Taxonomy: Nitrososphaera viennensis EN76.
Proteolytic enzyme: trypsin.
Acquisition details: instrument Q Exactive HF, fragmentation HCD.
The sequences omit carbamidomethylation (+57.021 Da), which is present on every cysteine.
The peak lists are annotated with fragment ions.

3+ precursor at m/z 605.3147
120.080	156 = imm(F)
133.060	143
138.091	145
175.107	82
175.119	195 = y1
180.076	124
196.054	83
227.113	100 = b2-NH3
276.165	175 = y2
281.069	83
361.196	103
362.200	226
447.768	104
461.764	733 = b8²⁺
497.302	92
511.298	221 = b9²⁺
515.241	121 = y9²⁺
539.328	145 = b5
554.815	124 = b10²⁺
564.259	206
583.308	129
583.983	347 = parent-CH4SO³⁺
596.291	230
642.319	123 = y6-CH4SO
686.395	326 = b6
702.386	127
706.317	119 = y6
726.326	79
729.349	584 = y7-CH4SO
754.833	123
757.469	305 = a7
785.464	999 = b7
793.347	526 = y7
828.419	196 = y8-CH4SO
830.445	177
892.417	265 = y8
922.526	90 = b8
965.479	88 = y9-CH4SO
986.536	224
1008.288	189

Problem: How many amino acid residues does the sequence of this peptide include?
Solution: 16 residues.

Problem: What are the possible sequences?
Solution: SRPVVFVHVSGPM[+15.9949]ETR
Conf.: 0.99

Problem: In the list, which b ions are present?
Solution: b5, b6, b7, b8, b9 and b10.

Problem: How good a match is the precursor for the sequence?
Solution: Error in ppm: -4.5 (calculated m/z 605.3174).

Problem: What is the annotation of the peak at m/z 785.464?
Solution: m/z 785.464 is labelled b7, which refers to the first 7 residues (SRPVVFV), charge 1+.